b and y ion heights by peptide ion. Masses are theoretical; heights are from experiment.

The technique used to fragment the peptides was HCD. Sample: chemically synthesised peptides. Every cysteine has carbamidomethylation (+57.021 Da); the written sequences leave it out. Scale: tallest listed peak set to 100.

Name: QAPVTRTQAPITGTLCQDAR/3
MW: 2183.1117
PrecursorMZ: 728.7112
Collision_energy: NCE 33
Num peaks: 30
175.119 12 y1
200.103 18 b2
246.156 45 y2
297.156 2 b3
325.140 3 y5^2+
361.183 5 y3
377.714 10 b7^2+
381.682 2 y6^2+
477.262 1 b9^2+
489.242 6 y4
511.240 2 y9^2+
616.309 4 y11^2+
649.272 27 y5
754.421 15 b7
762.356 16 y6
844.431 5 y15^2+
863.404 11 y7
882.479 2 b8
894.955 5 y16^2+
920.425 30 y8
944.489 4 y17^2+
953.516 8 b9
993.015 100 y18^2+
1005.507 3 b19^2+
1021.473 38 y9
1028.534 4 y19^2+
1134.557 5 y10
1163.653 2 b11
1231.610 11 y11
1302.647 2 y12

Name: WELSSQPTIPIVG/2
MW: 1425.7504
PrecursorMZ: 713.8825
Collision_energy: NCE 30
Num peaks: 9
175.108 47 y2
288.192 9 y3
316.129 26 b2
385.245 100 y4
429.213 18 b3
696.429 21 y7
731.336 32 b6
1042.520 27 b9
1252.657 10 b11

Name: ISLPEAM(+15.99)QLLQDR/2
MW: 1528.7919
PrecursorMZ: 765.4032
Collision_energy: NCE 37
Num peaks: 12
175.119 92 y1
201.123 62 b2
290.146 26 y2
418.204 62 y3
531.289 90 y4
608.803 100 y10^2+
644.373 52 y5
772.431 77 y6
919.467 26 y7
990.504 74 y8
1119.546 41 y9
1216.599 61 y10

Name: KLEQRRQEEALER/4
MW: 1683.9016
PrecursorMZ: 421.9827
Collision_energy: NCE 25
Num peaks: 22
175.119 4 y1
209.126 1 y3^2+
242.186 1 b2
244.645 1 y4^2+
271.168 1 b6^3+
304.162 3 y2
313.854 1 b7^3+
356.868 1 b8^3+
371.229 3 b3
399.883 2 b9^3+
417.246 3 y3
423.562 1 b10^3+
438.901 38 y10^3+
461.256 1 b11^3+
481.915 22 y11^3+
488.283 3 y4
504.271 2 b12^3+
519.609 100 y12^3+
617.325 1 y5
634.839 1 b10^2+
691.381 1 b11^2+
746.368 1 y6

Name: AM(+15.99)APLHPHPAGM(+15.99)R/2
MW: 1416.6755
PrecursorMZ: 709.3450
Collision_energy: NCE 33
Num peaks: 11
175.119 20 y1
219.080 11 b2
500.254 8 b5
547.266 21 y5
564.790 47 y10^2+
600.309 12 y11^2+
637.313 41 b6
781.377 100 y7
871.424 10 b8
918.436 10 y8
1128.573 7 y10

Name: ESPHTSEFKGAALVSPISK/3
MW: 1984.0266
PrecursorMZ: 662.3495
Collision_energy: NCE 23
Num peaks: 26
147.113 35 y1
217.082 20 b2
234.145 26 y2
444.282 25 y4
451.194 29 b4
522.243 39 b9^2+
531.314 48 y5
535.832 15 y11^2+
586.273 53 b11^2+
609.366 76 y12^2+
621.791 50 b12^2+
630.382 100 y6
639.273 14 b6
678.333 71 b13^2+
717.404 43 y14^2+
727.867 57 b14^2+
743.466 75 y7
767.927 86 y15^2+
771.383 20 b15^2+
836.457 38 y16^2+
876.452 39 b17^2+
884.983 82 y17^2+
915.384 33 b8
919.968 17 b18^2+
942.562 93 y10
1043.479 14 b9

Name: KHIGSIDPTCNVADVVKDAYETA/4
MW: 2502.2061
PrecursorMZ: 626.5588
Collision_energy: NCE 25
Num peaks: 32
191.103 100 y2
266.161 7 b2
318.695 3 b6^2+
320.145 5 y3
376.208 38 b7^2+
379.245 8 b3
424.735 6 b8^2+
441.556 7 b12^3+
475.259 20 b9^2+
555.274 20 b10^2+
555.769 11 y10^2+
612.296 65 b11^2+
636.383 10 b6
650.663 13 b18^3+
661.830 97 b12^2+
674.342 26 b19^3+
697.348 40 b13^2+
697.844 25 y13^2+
728.697 10 b20^3+
751.410 48 b7
754.862 48 b14^2+
771.711 41 b21^3+
797.368 8 y7
804.396 35 b15^2+
805.393 38 b22^3+
853.930 33 b16^2+
896.436 9 y8
949.510 7 b9
975.491 7 b18^2+
1011.010 33 b19^2+
1092.541 20 b20^2+
1157.063 8 b21^2+